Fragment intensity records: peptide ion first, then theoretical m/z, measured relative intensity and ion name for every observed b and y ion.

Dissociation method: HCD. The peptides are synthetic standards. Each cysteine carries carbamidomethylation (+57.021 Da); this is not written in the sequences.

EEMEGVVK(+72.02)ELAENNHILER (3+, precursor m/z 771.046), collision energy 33
175.119:835 [y_1]
259.092:999 [b_2]
304.162:118 [y_2]
390.133:151 [b_3]
417.246:451 [y_3]
530.330:269 [y_4]
548.281:243 [y_9++]
604.823:162 [y_10++]
667.389:137 [y_5]
669.344:260 [y_11++]
769.402:565 [y_12++]
774.334:100 [b_7]
781.432:161 [y_6]
818.936:543 [y_13++]
895.474:501 [y_7]
896.981:765 [y_15++]
961.503:133 [y_16++]
1024.517:543 [y_8]
1095.554:898 [y_9]
1208.638:547 [y_10]
1337.681:679 [y_11]
1537.797:123 [y_12]

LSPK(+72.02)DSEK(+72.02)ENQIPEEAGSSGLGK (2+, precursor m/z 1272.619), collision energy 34
204.134:85 [y_2]
298.176:114 [b_3]
374.240:81 [y_4]
461.272:75 [y_5]
548.304:62 [y_6]
605.325:120 [y_7]
676.362:134 [y_8]
805.405:62 [y_9]
829.394:96 [b_7]
934.448:40 [y_10]
1031.500:999 [y_11]
1144.584:90 [y_12]
1172.561:48 [y_21++]
1386.686:59 [y_14]
1515.729:39 [y_15]

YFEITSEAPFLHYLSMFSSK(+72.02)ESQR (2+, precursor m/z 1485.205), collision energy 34
175.119:310 [y_1]
311.139:903 [b_2]
390.210:313 [y_3]
440.182:821 [b_3]
553.266:233 [b_4]
806.400:322 [y_6]
836.393:216 [y_13++]
893.432:306 [y_7]
1014.996:296 [y_16++]
1040.501:320 [y_8]
1258.573:672 [y_10]
1371.657:731 [y_11]
1534.721:999 [y_12]
1598.753:180 [b_13]
1671.780:451 [y_13]
1784.864:213 [y_14]

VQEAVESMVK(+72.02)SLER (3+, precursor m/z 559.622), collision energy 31
175.119:278 [y_1]
209.126:14 [y_3++]
228.134:290 [b_2]
252.642:12 [y_4++]
304.162:148 [y_2]
352.701:182 [y_5++]
357.177:135 [b_3]
402.235:138 [y_6++]
417.246:169 [y_3]
428.214:191 [b_4]
467.755:20 [y_7++]
504.278:960 [y_4]
511.271:19 [y_8++]
527.282:156 [b_5]
587.295:14 [b_10++]
625.326:1 [y_10++]
656.325:119 [b_6]
704.394:999 [y_5]
743.357:100 [b_7]
803.462:526 [y_6]
874.398:74 [b_8]
934.503:73 [y_7]
973.466:39 [b_9]
1021.535:95 [y_8]
1150.577:40 [y_9]
1173.582:2 [b_10]
1249.646:4 [y_10]

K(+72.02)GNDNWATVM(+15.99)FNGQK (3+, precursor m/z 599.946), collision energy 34
147.113:341 [y_1]
258.145:248 [b_2]
275.171:229 [y_2]
297.156:77 [y_5++]
332.193:999 [y_3]
593.304:856 [y_5]
599.290:43 [y_10++]
603.266:59 [b_10++]
1205.526:49 [b_10]

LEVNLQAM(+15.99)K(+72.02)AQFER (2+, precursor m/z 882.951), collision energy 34
175.119:456 [y_1]
243.134:999 [b_2]
304.162:150 [y_2]
342.202:397 [b_3]
451.230:276 [y_3]
456.245:242 [b_4]
499.242:28 [y_7++]
569.329:103 [b_5]
579.289:332 [y_4]
650.326:366 [y_5]
850.442:333 [y_6]
997.477:230 [y_7]
1068.514:533 [y_8]
1196.573:441 [y_9]
1309.657:165 [y_10]
1423.700:85 [y_11]

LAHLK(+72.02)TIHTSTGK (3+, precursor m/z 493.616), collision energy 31
147.113:262 [y_1]
185.128:87 [b_2]
196.611:2 [y_4++]
204.134:47 [y_2]
305.182:39 [y_3]
315.664:94 [y_6++]
318.197:12 [b_5++]
322.187:149 [b_3]
368.721:10 [b_6++]
372.206:13 [y_7++]
392.214:71 [y_4]
422.730:22 [y_8++]
425.263:2 [b_7++]
435.271:35 [b_4]
493.262:999 [y_5]
522.788:96 [y_9++]
544.317:7 [b_9++]
579.330:120 [y_10++]
587.833:2 [b_10++]
630.321:89 [y_6]
635.388:32 [b_5]
647.859:88 [y_11++]
666.867:5 [b_12++]
683.378:36 [y_12++]
736.435:29 [b_6]
743.405:35 [y_7]
844.452:33 [y_8]
849.519:15 [b_7]
1044.568:18 [y_9]
1157.652:10 [y_10]

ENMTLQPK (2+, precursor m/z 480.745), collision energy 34
147.113:190 [y_1]
243.158:5 [y_4++]
244.093:131 [b_2]
244.166:999 [y_2]
293.682:4 [y_5++]
359.202:5 [y_6++]
372.224:92 [y_3]
375.133:17 [b_3]
476.181:5 [b_4]
485.308:228 [y_4]
586.356:377 [y_5]
717.324:104 [b_6]
717.396:174 [y_6]
831.439:22 [y_7]

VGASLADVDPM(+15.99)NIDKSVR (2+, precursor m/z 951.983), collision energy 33
157.097:57 [b_2]
175.119:999 [y_1]
228.134:117 [b_3]
315.166:64 [b_4]
428.250:47 [b_5]
538.282:734 [y_9++]
614.314:51 [b_7]
1072.498:122 [b_11]
1299.625:54 [b_13]
1414.652:307 [b_14]